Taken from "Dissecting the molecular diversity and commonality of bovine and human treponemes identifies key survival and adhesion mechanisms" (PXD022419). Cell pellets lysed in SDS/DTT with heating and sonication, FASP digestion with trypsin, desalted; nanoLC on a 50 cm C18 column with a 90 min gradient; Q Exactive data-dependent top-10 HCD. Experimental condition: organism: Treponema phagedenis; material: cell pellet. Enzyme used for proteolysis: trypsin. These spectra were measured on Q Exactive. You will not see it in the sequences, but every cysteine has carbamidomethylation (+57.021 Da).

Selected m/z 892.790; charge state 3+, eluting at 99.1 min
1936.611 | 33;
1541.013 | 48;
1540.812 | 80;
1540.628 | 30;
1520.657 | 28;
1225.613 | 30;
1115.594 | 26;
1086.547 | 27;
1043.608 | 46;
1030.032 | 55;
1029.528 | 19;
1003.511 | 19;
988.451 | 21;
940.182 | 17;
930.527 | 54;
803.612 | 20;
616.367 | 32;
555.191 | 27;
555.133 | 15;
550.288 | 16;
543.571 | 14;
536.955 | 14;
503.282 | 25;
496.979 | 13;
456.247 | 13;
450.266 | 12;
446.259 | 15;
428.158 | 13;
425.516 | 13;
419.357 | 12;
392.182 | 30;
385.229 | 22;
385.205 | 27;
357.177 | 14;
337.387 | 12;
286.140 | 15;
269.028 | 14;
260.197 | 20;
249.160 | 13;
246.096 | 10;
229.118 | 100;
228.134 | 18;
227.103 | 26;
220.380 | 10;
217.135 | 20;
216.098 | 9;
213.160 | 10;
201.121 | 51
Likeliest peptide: VEYINPFSEAAYNILSQVLGGEIK with a sodium ion in place of a proton (+21.982 Da); the site is not settled
How sure: 40%
Fragment matches: {"201.121": "a2", "228.134": "internal-LGG", "229.118": "b2", "260.197": "y2", "357.177": "internal-LGGE", "392.182": "b3", "446.259": "y4", "503.282": "y5", "616.367": "y6", "930.527": "y9", "1029.528": "y19(2+)", "1043.608": "y10", "1086.547": "y20(2+)", "1520.657": "b13"}